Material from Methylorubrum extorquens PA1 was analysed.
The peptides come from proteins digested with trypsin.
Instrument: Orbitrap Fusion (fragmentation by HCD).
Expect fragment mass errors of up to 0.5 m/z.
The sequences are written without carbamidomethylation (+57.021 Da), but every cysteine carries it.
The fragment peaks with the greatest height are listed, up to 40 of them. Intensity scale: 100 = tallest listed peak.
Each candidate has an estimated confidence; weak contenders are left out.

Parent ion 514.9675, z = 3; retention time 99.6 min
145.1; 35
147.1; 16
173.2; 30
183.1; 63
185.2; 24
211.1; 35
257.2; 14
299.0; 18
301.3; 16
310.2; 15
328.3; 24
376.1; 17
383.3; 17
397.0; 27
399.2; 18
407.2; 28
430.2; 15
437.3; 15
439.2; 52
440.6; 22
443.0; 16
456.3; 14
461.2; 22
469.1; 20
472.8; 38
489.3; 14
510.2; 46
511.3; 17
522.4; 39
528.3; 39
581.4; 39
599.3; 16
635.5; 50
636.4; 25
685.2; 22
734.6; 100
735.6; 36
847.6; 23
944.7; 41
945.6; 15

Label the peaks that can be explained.
147.1 [y1 +K]; 522.4 [y4 +DFL]; 635.5 [y5 +L]; 734.6 [y6 +V]; 847.6 [y7 +I]; 944.7 [y8 +P]; 472.8 [y8 2+]; 173.2 [b2 +AT]; 528.3 [b7]; 599.3 [b8 +A]; 581.4 [b8-H2O]; 145.1 [a2]; 636.4 [y5 13C]; 735.6 [y6 13C]; 945.6 [y8 13C]

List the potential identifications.
ATGGGLAAPIVLDFLK
ID confidence: confident